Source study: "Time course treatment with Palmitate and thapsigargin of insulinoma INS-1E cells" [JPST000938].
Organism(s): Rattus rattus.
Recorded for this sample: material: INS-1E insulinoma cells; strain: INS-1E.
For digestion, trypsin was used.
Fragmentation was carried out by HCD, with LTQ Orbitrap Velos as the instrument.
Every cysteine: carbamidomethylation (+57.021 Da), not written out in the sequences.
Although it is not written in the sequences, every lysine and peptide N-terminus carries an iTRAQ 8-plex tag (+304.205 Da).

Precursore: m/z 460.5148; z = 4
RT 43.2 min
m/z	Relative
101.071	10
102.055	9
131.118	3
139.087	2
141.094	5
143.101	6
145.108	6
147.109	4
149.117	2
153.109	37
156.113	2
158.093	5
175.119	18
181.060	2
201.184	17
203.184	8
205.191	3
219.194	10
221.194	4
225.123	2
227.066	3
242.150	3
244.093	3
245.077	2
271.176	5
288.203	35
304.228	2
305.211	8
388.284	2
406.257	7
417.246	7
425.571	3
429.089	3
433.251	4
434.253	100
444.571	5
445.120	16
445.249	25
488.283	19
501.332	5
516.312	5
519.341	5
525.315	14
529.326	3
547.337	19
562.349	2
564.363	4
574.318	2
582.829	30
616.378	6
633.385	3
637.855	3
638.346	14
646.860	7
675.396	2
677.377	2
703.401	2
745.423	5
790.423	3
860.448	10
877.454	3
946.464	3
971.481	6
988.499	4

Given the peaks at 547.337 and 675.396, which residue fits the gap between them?
The peaks are 128.059 apart, matching glutamine (Q) with residue mass 128.059.

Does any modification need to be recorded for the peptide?
No, nothing to report.

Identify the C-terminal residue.
R (arginine).

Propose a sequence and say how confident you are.
ELQDEKAELR (99%)

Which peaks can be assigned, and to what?
ion	m/z
imm. Q	101.071
imm. E	102.055
y1-NH3	158.093
y1	175.119
DE-H2O internal	227.066
LQ internal	242.150
QD internal	244.093
DE internal	245.077
y2-NH3	271.176
y2	288.203
cleaved tag	305.211
a1	406.257
y3	417.246
b1	434.253
y4	488.283
y6-H2O++	516.312
a2	519.341
y6++	525.315
b2-H2O	529.326
b2	547.337
EK internal	562.349
y7-NH3++	574.318
y7++	582.829
EKA internal	633.385
y8-H2O++	637.855
y8-NH3++	638.346
y8++	646.860
b3	675.396
DEK internal	677.377
y9++	703.401
b4	790.423

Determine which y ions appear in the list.
y1, y2, y3, y4, y6, y7, y8 and y9.

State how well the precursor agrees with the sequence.
Taking 460.5163 as the calculated m/z, the error equals -3.2 ppm.

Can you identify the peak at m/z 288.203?
Assignment for m/z 288.203: y2, i.e. the last 2 residues (LR), charge 1+.